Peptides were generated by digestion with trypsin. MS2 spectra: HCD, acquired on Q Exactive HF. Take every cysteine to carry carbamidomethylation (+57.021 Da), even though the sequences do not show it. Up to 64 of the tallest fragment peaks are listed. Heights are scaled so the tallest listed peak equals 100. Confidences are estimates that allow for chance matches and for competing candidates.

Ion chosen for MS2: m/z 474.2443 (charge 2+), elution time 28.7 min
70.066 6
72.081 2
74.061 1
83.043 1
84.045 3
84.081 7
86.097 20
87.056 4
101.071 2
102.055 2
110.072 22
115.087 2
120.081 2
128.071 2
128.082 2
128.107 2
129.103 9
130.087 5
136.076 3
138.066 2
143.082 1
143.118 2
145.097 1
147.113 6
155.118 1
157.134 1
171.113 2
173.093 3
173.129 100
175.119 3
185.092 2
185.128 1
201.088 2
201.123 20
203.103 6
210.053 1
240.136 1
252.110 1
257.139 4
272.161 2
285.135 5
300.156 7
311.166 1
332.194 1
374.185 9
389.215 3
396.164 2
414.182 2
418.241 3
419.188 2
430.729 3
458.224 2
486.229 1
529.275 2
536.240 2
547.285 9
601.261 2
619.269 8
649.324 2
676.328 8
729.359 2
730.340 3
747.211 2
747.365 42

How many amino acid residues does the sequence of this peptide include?
The peptide has 8 residues.

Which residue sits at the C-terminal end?
Lysine, i.e. K.

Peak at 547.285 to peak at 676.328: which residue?
Gap: 129.043 | Match: glutamate (E) | Residue mass: 129.043

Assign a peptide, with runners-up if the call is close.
{"SIAEERDK": "secure"}

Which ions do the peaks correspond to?
147.113 is y1+, 418.241 is y3+, 547.285 is y4+, 676.328 is y5+, 747.365 is y6+, 374.185 is y6++, 430.729 is y7++, 201.123 is b2+, 272.161 is b3+, 129.103 is y1-H2O+, 130.087 is y1-NH3+, 529.275 is y4-H2O+, 729.359 is y6-H2O+, 730.340 is y6-NH3+, 173.129 is a2+, 157.134 is internal-IA-CO, 173.093 is internal-AE-CO, 185.128 is internal-IA, 201.088 is internal-AE, 486.229 is internal-AEER, 84.045 is immonium E-H2O, 84.081 is immonium K-NH3, 86.097 is immonium L/I, 102.055 is immonium E